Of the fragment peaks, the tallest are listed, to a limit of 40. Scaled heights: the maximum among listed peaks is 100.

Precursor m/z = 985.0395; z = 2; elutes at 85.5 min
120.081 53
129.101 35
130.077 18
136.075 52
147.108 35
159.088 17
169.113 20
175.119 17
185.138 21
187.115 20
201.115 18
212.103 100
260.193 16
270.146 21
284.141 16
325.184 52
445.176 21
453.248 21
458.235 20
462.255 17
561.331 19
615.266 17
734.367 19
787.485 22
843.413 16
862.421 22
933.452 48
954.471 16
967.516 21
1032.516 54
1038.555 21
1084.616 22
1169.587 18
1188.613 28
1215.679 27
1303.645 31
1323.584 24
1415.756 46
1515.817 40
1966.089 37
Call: PNIQTAEEALDLIVDSIK [probable]
Modified residues: none
Molecular formula: C86H145N21O31
Mass error: +11.6 ppm
Backbone bonds with an ion: 10 of 17
Observed mass: 1968.064 Da
Cleavage: one end was not made by the enzyme
Order not fixed by the main ion series: P1-N2, A6-E7, E8-A9, L10-D11, D15-S16, I17-K18
Peak identities:
260.19 → y(2)
462.26 → y(4)
561.33 → y(5)
787.49 → y(7)
1215.68 → y(11)
1415.76 → y(13)
212.10 → b(2)
325.18 → b(3)
453.25 → b(4)
954.47 → b(9)
129.10 → y(1)-H2O

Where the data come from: The proteins were cleaved with trypsin.